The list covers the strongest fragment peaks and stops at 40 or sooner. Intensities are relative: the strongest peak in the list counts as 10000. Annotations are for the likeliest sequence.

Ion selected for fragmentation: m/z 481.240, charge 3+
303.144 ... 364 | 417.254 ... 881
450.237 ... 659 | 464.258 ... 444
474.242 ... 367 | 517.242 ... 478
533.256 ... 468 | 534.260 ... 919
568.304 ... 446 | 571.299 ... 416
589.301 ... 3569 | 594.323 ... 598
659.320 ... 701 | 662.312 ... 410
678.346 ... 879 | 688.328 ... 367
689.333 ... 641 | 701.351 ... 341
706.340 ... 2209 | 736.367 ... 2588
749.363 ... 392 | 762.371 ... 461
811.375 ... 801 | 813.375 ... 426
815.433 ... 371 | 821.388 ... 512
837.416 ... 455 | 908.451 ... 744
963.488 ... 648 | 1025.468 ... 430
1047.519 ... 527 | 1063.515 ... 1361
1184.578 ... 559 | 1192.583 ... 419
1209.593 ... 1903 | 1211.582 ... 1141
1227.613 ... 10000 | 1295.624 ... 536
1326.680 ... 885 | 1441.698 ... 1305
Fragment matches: 417.254 y3 +NKR, 589.301 y5 +GD, 736.367 y6 +F, 837.416 y7 +T, 908.451 y8 +A, 1227.613 y10 +YR, 1326.680 y11 +V, 534.260 b4, 706.340 b6 +AT, 1025.468 b9 +FGD, 1047.519 y9-17, 1209.593 y10-18, 517.242 b4-17, 678.346 a6, 1441.698 prec
Leading candidate: DVYRATFGDNKR
Reliability: confident, 99%
Elemental formula: C62H96N20O20; Matched intensity: 67%; Backbone bonds with an ion: 7 of 11; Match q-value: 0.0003; Protein match: Prolyl endopeptidase-like (PREPL, Q4J6C6); Protein positions: 229-240; Measured neutral mass: 1440.698 Da; Stretches of unproven order: Y3-R4, G8-D9, N10-R12

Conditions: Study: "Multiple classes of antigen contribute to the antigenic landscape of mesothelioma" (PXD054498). Sample: Homo sapiens. Conditions of this sample: material: pleural effusion cells; clinical group: epithelioid malignant pleural mesothelioma; extract: HLA class I peptides (W6/32 immunoprecipitation). Protease treatment was omitted before the peptides were measured. The instrument was Bruker Daltonics timsTOF series.